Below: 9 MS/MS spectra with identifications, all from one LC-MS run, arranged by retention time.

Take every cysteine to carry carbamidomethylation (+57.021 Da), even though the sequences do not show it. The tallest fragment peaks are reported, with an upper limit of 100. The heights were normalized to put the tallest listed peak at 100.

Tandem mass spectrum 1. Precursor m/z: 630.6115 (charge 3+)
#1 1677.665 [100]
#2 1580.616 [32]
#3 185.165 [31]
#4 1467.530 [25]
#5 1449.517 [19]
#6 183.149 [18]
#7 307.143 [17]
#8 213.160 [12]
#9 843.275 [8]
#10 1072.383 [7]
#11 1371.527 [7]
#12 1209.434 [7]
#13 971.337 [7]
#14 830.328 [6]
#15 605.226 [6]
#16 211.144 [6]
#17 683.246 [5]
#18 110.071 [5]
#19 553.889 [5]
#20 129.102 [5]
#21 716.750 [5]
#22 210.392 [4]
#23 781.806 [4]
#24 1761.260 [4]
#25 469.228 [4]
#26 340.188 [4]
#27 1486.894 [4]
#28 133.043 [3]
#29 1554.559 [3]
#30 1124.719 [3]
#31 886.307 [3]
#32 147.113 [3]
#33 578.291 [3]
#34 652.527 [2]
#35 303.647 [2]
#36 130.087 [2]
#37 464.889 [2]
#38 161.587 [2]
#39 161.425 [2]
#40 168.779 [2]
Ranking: {"IVPIEEHTQCTCDCK": "99%"}
Modifications: only the fixed ones
Elemental formula: C76H124N22O28S3
Protein match: Uncharacterized protein LOC408666 (408666, A0A7M7M3X6)
Residues the ladder does not order: I1-V2, T11-D13
What each peak is: [(110.071, "Imm-H"), (129.102, "y1-H2O"), (130.087, "y1-NH3"), (133.043, "Imm-C(cam)"), (147.113, "y1"), (183.149, "int PI-CO"), (185.165, "a2"), (211.144, "int PI"), (213.160, "b2"), (307.143, "y2"), (340.188, "int PIE"), (469.228, "int PIEE"), (605.226, "y9(2+)"), (683.246, "y5"), (781.806, "y12-H2O(2+)"), (830.328, "y13-H2O(2+)"), (843.275, "y6"), (971.337, "y7"), (1072.383, "y8"), (1209.434, "y9"), (1449.517, "y11-H2O"), (1467.530, "y11"), (1580.616, "y12"), (1677.665, "y13")]

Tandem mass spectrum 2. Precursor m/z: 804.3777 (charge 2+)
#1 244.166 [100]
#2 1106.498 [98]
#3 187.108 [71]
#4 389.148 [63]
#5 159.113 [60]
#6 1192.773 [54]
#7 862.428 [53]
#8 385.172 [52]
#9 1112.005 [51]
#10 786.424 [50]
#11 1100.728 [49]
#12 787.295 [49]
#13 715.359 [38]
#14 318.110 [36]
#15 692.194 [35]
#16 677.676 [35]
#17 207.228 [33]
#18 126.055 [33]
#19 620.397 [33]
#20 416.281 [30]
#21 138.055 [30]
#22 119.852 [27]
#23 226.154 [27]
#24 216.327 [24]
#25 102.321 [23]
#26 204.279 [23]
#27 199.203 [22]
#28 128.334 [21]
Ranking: {"SVESVEDFDNEIPK": "90%"}
Modifications: none
Elemental formula: C69H106N16O28
Residues the ladder does not order: S1-V2, E3-V5, E6-D7, D9-I12, P13-K14
What each peak is: [(159.113, "a2"), (187.108, "b2"), (226.154, "y2-H2O"), (244.166, "y2"), (385.172, "b4-H2O"), (715.359, "y6"), (862.428, "y7"), (1106.498, "y9")]

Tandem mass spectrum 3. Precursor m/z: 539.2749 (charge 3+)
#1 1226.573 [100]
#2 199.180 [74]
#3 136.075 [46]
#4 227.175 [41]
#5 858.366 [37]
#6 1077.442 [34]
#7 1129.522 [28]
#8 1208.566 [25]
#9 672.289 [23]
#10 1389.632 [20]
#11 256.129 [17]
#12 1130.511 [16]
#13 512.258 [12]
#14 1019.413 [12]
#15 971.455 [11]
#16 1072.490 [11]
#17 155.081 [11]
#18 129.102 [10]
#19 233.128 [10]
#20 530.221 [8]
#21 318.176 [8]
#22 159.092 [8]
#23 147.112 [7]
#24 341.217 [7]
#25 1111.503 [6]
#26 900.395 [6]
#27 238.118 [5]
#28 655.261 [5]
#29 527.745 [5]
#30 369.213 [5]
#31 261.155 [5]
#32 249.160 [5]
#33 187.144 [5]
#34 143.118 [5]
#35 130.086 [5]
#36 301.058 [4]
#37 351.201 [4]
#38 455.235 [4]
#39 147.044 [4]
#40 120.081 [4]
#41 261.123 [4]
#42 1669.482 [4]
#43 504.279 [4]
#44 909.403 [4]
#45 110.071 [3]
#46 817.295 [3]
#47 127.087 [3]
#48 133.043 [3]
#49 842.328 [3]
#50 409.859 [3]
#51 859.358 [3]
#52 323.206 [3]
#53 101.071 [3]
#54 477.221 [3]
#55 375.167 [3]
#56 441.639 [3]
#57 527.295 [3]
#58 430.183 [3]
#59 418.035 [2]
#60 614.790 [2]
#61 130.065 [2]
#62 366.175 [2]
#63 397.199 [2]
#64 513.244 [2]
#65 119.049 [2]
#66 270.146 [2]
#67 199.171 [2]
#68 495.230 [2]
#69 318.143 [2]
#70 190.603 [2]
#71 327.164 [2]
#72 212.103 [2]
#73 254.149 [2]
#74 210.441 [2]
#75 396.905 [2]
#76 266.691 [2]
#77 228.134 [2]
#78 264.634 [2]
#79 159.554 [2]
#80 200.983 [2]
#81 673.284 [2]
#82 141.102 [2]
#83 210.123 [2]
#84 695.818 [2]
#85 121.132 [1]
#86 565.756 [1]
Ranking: {"IIYPGTLWCGHGNK": "99%"}
Modifications: only the fixed ones
Elemental formula: C74H110N20O19S
Protein match: Phospholipase A2 (P00630)
Residues the ladder does not order: none
What each peak is: [(110.071, "Imm-H"), (127.087, "int PG-CO"), (129.102, "y1-H2O"), (130.086, "y1-NH3"), (133.043, "Imm-C(cam)"), (136.075, "Imm-Y"), (147.112, "y1"), (155.081, "int PG"), (159.092, "Imm-W"), (199.180, "a2"), (227.175, "b2"), (233.128, "int YP-CO"), (238.118, "int PGT-H2O"), (256.129, "int PGT"), (261.123, "int YP"), (261.155, "y2"), (318.143, "int YPG"), (318.176, "y3"), (369.213, "int PGTL"), (455.235, "y4"), (495.230, "y5-NH3"), (512.258, "y5"), (527.745, "y9-H2O(2+)"), (655.261, "y6-NH3"), (672.289, "y6"), (858.366, "y7"), (971.455, "y8"), (1072.490, "y9"), (1111.503, "y10-H2O"), (1129.522, "y10"), (1208.566, "y11-H2O"), (1226.573, "y11"), (1389.632, "y12")]

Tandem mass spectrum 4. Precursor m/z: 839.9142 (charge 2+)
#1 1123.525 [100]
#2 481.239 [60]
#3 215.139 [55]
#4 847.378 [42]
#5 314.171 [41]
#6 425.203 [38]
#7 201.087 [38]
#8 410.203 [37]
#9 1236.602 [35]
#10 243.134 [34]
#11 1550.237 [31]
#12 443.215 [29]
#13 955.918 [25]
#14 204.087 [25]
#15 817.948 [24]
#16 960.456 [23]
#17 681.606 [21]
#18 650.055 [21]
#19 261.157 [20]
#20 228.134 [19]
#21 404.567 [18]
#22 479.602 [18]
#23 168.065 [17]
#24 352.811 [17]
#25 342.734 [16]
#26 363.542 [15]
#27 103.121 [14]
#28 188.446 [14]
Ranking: {"EIAEIYLDENEVNK": "99%"}
Modifications: none
Elemental formula: C73H115N17O28
Protein match: OBP21 (551935, A0A8U0WQH9)
Residues the ladder does not order: E1-I2, D8-V12, N13-K14
What each peak is: [(201.087, "int AE"), (215.139, "a2"), (243.134, "b2"), (261.157, "y2"), (314.171, "b3"), (425.203, "b4-H2O"), (443.215, "b4"), (847.378, "y7"), (960.456, "y8"), (1123.525, "y9"), (1236.602, "y10")]

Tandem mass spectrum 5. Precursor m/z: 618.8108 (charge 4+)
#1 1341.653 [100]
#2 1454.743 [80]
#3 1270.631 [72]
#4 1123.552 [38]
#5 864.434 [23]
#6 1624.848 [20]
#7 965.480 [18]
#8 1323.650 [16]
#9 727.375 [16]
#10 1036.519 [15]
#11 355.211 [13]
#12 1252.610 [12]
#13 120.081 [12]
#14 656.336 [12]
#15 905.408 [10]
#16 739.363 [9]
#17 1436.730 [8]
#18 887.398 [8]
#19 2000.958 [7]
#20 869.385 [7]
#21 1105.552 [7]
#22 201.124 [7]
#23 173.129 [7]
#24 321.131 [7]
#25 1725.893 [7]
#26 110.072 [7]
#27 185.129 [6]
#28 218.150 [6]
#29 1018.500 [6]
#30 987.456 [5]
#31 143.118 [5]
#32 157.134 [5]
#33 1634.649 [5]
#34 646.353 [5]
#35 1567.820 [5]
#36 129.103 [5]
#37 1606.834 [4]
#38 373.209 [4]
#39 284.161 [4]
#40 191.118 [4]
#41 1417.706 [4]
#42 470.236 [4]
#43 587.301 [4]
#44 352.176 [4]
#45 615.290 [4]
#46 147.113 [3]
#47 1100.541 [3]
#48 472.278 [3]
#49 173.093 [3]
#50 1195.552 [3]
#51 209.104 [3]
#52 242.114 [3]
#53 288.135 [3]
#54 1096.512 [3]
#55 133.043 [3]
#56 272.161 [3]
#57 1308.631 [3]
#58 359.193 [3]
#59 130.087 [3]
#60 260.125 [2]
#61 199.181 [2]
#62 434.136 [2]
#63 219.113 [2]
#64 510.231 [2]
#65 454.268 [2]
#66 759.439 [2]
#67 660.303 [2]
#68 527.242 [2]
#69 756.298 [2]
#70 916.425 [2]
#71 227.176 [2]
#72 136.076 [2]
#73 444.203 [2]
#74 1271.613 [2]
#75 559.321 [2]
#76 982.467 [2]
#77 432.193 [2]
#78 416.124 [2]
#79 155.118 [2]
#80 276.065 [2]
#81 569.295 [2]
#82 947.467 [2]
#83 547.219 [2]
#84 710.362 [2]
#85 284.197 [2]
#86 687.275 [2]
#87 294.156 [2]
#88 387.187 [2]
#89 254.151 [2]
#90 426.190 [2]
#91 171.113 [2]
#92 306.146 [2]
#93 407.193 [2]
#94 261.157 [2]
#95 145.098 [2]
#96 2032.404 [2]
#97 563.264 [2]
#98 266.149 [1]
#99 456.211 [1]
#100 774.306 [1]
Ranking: {"LSTAVDCTGIIAFSATHASVDHAK": "99%"}
Modifications: only the fixed ones
Elemental formula: C106H170N30O36S
Protein match: C1q-like venom protein (C1q-VP, B8Y9E0)
Residues the ladder does not order: L1-S2, T3-A4, S19-V20
What each peak is: [(110.072, "Imm-H"), (120.081, "Imm-F"), (129.103, "y1-H2O"), (130.087, "y1-NH3"), (133.043, "Imm-C(cam)"), (143.118, "int AV-CO"), (145.098, "int TA-CO"), (147.113, "y1"), (157.134, "int IA-CO"), (171.113, "int AV"), (173.093, "int TA"), (173.129, "a2"), (185.129, "int IA"), (191.118, "int AF-CO"), (199.181, "int II-CO"), (201.124, "b2"), (209.104, "int HA"), (218.150, "y2"), (219.113, "int AF"), (227.176, "int II"), (242.114, "int STA-H2O"), (254.151, "int TAV-H2O"), (260.125, "int STA"), (272.161, "int TAV"), (276.065, "int DC"), (284.161, "b3-H2O"), (284.197, "int GII"), (288.135, "int AFS-H2O"), (306.146, "int AFS"), (355.211, "y3"), (359.193, "int STAV"), (373.209, "b4"), (387.187, "int TAVD"), (407.193, "int FSAT"), (432.193, "int CTGI"), (434.136, "int DCTG"), (454.268, "b5-H2O"), (470.236, "y4"), (472.278, "b5"), (587.301, "b6"), (656.336, "y6"), (727.375, "y7"), (864.434, "y8"), (887.398, "b9-H2O"), (905.408, "b9"), (947.467, "y9-H2O"), (965.480, "y9"), (1018.500, "b10"), (1036.519, "y10"), (1105.552, "y11-H2O"), (1123.552, "y11"), (1252.610, "y12-H2O"), (1270.631, "y12"), (1323.650, "y13-H2O"), (1341.653, "y13"), (1454.743, "y14"), (1567.820, "y15"), (1606.834, "y16-H2O"), (1624.848, "y16"), (1725.893, "y17"), (2000.958, "y19")]

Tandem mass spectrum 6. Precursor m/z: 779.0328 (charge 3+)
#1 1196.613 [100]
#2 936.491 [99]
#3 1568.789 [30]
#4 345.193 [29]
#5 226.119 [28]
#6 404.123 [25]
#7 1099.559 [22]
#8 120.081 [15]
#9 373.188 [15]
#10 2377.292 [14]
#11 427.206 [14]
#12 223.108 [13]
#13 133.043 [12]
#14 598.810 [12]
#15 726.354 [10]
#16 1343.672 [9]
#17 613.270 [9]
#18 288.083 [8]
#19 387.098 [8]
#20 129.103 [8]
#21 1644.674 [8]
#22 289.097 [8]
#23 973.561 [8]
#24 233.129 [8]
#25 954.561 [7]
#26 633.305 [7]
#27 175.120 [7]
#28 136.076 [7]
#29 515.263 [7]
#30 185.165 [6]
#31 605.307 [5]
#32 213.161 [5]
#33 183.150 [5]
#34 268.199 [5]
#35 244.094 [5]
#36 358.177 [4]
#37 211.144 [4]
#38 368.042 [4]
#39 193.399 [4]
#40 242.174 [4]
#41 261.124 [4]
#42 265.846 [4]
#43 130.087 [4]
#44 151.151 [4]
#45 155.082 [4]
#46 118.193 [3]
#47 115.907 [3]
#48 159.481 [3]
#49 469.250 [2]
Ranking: {"SYCQDIPGAFPYPIIADHDR": "90%"}
Modifications: only the fixed ones
Elemental formula: C105H151N27O32S
Protein match: 1-Cys peroxiredoxin (551975, A0A7M6UVD3)
Residues the ladder does not order: S1-I6, P7-A9, P13-I14, A16-D17, H18-D19
What each peak is: [(120.081, "Imm-F"), (133.043, "Imm-C(cam)"), (136.076, "Imm-Y"), (155.082, "int PG"), (175.120, "y1"), (183.150, "int IP-CO"), (211.144, "int IP"), (223.108, "a2"), (226.119, "int PGA"), (233.129, "int PY-CO"), (244.094, "int QD"), (261.124, "int PY"), (289.097, "int CQ"), (358.177, "int PYP"), (373.188, "int PGAF"), (404.123, "int CQD"), (427.206, "y3"), (598.810, "y10(2+)"), (613.270, "y5"), (633.305, "int PGAFPY"), (726.354, "y6"), (936.491, "y8"), (1099.559, "y9"), (1196.613, "y10"), (1343.672, "y11"), (1568.789, "y14")]

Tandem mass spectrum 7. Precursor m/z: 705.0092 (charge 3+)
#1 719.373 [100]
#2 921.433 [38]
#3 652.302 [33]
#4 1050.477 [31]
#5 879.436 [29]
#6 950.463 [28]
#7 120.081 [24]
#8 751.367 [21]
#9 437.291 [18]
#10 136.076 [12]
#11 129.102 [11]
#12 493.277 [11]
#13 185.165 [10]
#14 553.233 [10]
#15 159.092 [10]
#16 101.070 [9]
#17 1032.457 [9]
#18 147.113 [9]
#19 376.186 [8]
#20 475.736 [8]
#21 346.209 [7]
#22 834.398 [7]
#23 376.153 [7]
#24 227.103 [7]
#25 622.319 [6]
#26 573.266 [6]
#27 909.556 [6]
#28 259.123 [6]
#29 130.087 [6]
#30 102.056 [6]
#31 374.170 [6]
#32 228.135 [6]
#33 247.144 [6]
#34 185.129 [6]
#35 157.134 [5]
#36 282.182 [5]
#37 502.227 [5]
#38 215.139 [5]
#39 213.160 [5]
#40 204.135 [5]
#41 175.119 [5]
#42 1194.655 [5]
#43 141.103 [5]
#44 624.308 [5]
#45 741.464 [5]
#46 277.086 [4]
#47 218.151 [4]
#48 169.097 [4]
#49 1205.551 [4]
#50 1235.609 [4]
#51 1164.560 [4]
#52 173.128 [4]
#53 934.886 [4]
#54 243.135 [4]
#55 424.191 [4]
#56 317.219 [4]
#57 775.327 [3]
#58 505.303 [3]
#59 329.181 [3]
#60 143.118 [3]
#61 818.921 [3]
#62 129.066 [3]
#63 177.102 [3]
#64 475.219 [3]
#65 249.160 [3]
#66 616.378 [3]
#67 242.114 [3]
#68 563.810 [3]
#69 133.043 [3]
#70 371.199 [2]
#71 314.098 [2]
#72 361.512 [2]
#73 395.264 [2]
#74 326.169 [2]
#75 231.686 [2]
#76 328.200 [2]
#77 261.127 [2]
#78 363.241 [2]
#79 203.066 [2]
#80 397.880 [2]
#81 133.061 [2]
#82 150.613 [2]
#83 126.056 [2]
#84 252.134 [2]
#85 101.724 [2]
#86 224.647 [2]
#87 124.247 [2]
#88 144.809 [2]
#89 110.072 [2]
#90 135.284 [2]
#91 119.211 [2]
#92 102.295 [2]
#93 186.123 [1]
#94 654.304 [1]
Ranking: {"YLM[Oxidation]EVVQALESDPEFQAK": "99%"}
Modifications: oxidation on M3
Elemental formula: C94H145N21O32S
Protein match: Nucleobindin-2 (LOC408600, A0A7M7III5)
Residues the ladder does not order: Y1-M3
What each peak is: [(101.070, "Imm-Q"), (102.056, "Imm-E"), (120.081, "Imm-F"), (129.102, "y1-H2O"), (130.087, "y1-NH3"), (136.076, "Imm-Y"), (147.113, "y1"), (157.134, "int AL-CO"), (185.129, "int AL"), (203.066, "int SD"), (215.139, "int LE-CO"), (218.151, "y2"), (227.103, "int PE"), (228.135, "int VQ"), (243.135, "int LE"), (247.144, "y4(2+)"), (249.160, "a2"), (261.127, "int LM[Oxidation]"), (277.086, "int M[Oxidation]E"), (328.200, "y3-H2O"), (329.181, "y3-NH3"), (346.209, "y3"), (374.170, "int PEF"), (376.153, "int M[Oxidation]EV"), (424.191, "b3"), (475.219, "int M[Oxidation]EVV"), (493.277, "y4"), (502.227, "int PEFQ"), (553.233, "b4"), (573.266, "int PEFQA"), (622.319, "y5"), (624.308, "a5"), (652.302, "b5"), (719.373, "y6"), (751.367, "b6"), (834.398, "y7"), (879.436, "b7"), (921.433, "y8"), (950.463, "b8"), (1032.457, "y9-H2O"), (1050.477, "y9")]

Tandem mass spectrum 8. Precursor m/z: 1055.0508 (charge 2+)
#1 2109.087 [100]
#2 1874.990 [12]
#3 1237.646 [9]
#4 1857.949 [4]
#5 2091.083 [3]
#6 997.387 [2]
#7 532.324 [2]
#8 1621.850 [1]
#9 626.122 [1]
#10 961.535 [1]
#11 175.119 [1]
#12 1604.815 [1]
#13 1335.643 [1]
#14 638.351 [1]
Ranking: {"SFPGVGVIDFESWRPIFR": "90%"}
Modifications: none
Elemental formula: C101H145N25O25
Residues the ladder does not order: S1-F2, P3-V5, G6-D9, F10-E11, S12-R14, P15-F17
What each peak is: [(175.119, "y1"), (532.324, "y4"), (961.535, "y7"), (1237.646, "y9"), (1335.643, "y10-NH3"), (1604.815, "y13-NH3"), (1621.850, "y13"), (1857.949, "y16-NH3"), (1874.990, "y16"), (2109.087, "precursor")]

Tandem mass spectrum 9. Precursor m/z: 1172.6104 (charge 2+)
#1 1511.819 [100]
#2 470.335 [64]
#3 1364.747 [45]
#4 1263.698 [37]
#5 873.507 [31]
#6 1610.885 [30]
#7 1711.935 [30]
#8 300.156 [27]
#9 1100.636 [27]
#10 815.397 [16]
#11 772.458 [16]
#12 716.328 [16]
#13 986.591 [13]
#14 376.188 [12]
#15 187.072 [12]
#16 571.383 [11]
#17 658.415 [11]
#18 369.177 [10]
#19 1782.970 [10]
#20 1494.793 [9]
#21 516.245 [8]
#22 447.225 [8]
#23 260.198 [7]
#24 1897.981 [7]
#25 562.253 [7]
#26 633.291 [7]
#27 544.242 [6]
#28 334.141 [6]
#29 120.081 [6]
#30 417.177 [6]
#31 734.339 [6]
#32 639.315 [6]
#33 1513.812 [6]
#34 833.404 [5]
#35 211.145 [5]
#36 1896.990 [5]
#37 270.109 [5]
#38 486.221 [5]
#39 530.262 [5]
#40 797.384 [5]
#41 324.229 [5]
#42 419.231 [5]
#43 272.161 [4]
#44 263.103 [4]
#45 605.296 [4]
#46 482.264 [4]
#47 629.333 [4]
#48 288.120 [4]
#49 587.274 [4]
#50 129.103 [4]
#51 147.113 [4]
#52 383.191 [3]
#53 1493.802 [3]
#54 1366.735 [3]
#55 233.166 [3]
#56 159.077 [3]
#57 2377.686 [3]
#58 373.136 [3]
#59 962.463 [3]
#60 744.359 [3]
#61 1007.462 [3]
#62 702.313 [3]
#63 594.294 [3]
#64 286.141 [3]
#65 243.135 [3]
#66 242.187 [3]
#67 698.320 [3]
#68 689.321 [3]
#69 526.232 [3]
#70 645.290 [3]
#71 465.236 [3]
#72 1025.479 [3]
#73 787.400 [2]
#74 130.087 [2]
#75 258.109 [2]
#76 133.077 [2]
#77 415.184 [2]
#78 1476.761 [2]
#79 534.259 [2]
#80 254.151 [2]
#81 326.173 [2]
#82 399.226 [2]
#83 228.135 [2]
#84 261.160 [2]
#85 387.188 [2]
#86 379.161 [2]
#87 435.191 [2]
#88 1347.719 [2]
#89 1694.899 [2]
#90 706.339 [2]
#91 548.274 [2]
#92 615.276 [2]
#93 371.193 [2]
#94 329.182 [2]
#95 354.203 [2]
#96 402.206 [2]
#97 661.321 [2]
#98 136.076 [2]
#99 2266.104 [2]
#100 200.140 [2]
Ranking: {"GELFDATVFTYNITNSTPLLK": "99%"}
Modifications: none
Elemental formula: C108H166N24O34
Residues the ladder does not order: G1-E2, P18-L19
What each peak is: [(120.081, "Imm-F"), (129.103, "y1-H2O"), (130.087, "y1-NH3"), (136.076, "Imm-Y"), (147.113, "y1"), (159.077, "a2"), (187.072, "b2"), (200.140, "int NI-CO"), (211.145, "int PL"), (228.135, "int NI"), (233.166, "int LF-CO"), (242.187, "y2-H2O"), (243.135, "int EL"), (260.198, "y2"), (261.160, "int LF"), (263.103, "int FD"), (270.109, "int DAT-H2O"), (272.161, "a3"), (286.141, "int STP"), (288.120, "int DAT"), (300.156, "b3"), (324.229, "int PLL"), (329.182, "int NIT"), (334.141, "int FDA"), (376.188, "int LFD"), (379.161, "int TYN"), (387.188, "int DATV"), (399.226, "int STPL"), (419.231, "a4"), (435.191, "int FDAT"), (447.225, "b4"), (470.335, "y4"), (526.232, "int FTYN"), (534.259, "a5"), (544.242, "b5-H2O"), (562.253, "b5"), (571.383, "y5"), (605.296, "a6"), (615.276, "b6-H2O"), (633.291, "b6"), (658.415, "y6"), (706.339, "a7"), (716.328, "b7-H2O"), (734.339, "b7"), (772.458, "y7"), (815.397, "b8-H2O"), (833.404, "b8"), (873.507, "y8"), (962.463, "b9-H2O"), (986.591, "y9"), (1100.636, "y10"), (1263.698, "y11"), (1347.719, "y12-NH3"), (1364.747, "y12"), (1493.802, "y13-H2O"), (1494.793, "y13-NH3"), (1511.819, "y13"), (1610.885, "y14"), (1694.899, "y15-NH3"), (1711.935, "y15"), (1782.970, "y16"), (1897.981, "y17")]

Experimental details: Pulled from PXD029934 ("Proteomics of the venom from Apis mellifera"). The specimen is from Apis mellifera. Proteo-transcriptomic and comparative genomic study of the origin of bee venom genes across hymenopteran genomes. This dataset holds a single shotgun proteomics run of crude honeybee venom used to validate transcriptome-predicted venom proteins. Conditions of this sample: material: crude venom. Enzyme used for proteolysis: trypsin. Note that the instrument was Q Exactive HF-X.